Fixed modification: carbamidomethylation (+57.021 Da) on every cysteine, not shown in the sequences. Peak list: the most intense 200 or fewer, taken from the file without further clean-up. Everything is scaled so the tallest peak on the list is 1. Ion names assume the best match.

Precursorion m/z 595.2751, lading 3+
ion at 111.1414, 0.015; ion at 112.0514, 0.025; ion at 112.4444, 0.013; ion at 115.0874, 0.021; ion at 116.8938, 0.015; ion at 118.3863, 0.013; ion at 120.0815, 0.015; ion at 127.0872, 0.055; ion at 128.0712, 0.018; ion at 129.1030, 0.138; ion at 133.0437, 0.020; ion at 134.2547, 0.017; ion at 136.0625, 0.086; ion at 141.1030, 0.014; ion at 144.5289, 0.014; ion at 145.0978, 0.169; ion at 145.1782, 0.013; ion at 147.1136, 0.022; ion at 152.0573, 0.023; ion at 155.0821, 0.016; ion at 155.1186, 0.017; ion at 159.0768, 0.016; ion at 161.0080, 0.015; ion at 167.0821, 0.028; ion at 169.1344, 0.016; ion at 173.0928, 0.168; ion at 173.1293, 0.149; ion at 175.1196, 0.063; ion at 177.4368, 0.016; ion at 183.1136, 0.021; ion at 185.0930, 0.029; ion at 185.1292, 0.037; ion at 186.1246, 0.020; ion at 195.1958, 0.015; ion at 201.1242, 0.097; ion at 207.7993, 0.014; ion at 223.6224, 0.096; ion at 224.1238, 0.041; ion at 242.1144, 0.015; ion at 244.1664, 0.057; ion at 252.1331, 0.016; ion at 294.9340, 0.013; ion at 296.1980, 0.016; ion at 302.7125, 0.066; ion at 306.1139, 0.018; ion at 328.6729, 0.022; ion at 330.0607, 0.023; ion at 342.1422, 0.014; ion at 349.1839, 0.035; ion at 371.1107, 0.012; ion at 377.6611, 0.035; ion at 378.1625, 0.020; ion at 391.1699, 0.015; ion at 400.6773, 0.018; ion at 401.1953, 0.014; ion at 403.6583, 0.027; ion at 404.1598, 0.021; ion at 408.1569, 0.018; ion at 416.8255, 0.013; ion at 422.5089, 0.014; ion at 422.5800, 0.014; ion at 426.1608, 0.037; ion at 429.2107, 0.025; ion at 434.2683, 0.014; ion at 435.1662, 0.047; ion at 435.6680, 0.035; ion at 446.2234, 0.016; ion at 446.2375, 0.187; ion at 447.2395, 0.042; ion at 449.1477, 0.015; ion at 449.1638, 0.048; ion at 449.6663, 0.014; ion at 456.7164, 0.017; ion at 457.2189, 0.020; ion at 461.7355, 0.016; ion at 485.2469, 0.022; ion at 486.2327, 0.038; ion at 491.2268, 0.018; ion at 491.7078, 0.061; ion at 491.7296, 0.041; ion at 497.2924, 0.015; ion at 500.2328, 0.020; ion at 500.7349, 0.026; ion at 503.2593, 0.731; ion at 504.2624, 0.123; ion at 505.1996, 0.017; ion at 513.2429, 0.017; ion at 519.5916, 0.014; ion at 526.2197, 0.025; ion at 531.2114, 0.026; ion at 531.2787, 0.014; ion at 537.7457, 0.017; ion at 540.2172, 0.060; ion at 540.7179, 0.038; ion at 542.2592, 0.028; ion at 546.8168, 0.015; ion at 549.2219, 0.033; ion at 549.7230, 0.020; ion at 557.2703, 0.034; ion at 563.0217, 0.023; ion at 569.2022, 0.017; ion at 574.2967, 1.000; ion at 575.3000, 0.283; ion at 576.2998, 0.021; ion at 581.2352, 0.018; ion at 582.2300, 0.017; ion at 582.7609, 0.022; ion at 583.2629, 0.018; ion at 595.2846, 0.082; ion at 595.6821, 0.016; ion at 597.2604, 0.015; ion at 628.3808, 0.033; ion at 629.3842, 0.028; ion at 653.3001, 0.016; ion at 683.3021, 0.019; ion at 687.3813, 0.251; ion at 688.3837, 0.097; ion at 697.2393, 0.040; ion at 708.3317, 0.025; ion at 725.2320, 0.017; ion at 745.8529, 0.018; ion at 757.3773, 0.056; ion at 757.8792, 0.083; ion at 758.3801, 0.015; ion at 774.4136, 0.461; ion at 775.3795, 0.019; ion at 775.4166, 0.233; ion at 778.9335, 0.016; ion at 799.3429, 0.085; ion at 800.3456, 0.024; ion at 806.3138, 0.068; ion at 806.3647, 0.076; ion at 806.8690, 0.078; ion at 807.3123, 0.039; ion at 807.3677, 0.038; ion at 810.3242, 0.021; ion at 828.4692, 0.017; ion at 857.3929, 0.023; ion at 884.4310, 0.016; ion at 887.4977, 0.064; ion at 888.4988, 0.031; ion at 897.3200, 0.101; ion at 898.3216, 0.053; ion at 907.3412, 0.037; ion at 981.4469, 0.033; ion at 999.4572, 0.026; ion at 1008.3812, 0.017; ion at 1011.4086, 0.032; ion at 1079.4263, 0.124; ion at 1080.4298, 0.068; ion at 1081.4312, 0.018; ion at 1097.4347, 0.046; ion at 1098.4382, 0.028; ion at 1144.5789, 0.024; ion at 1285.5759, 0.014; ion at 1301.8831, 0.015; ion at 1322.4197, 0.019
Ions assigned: 133.0437 immonium C(cam), 145.0978 a2, 155.0821 b2-H2O, 159.0768 int TG, 167.0821 int PS-H2O, 173.0928 b2, 173.1293 int LS-CO, 175.1196 y1, 183.1136 int LS-H2O, 185.0930 int PS, 185.1292 int IA, 186.1246 int GK, 201.1242 int LS, 223.6224 y4(2+), 224.1238 y4(2+) M+1, 242.1144 int GPS, 252.1331 y5(2+), 349.1839 y3, 429.2107 y4-NH3, 446.2375 y4, 447.2395 y4 M+1, 449.1638 b8(2+), 449.6663 b8(2+) M+1, 456.7164 b9-H3PO4(2+), 485.2469 y5-H2O, 486.2327 y5-NH3, 500.2328 b10-H3PO4(2+), 503.2593 y5, 504.2624 y5 M+1, 540.2172 b10-H2O(2+), 540.7179 b10-H2O(2+) M+1, 542.2592 b6-H3PO4, 549.2219 b10(2+), 549.7230 b10(2+) M+1, 557.2703 y6-NH3, 574.2967 y6, 575.3000 y6 M+1, 576.2998 y6 M+2, 687.3813 y7, 688.3837 y7 M+1, 774.4136 y8, 775.4166 y8 M+1, 799.3429 b8-H3PO4, 800.3456 b8-H3PO4 M+1, 806.3647 y15(2+), 806.8690 y15(2+) M+1, 807.3677 y15(2+) M+2, 887.4977 y9, 888.4988 y9 M+1, 897.3200 b8, 898.3216 b8 M+1, 999.4572 b10-H3PO4, 1079.4263 b10-H2O, 1080.4298 b10-H2O M+1, 1081.4312 b10-H2O M+2, 1097.4347 b10, 1098.4382 b10 M+1, 1144.5789 y11
ID: ATGKDS(+79.97)PCLSIAGPSSR
Probability correct: 99%
Chemical formula: C69H119N22O29PS; Theoretical neutral mass: 1782.7972 Da; Intensity explained: 69%; Bond coverage: 10 of 16; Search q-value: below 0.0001; Source protein: BTB/POZ domain-containing protein 8 (BTBD8, Q5XKL5); Protein positions: 712-728; Protein's organism: Homo sapiens; Precursor neutral mass: 1782.803 Da

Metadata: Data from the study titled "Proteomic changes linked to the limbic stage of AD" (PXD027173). This sample is of Homo sapiens origin. Proteolysis: trypsin. Instrument = Q Exactive HF; fragmentation = HCD.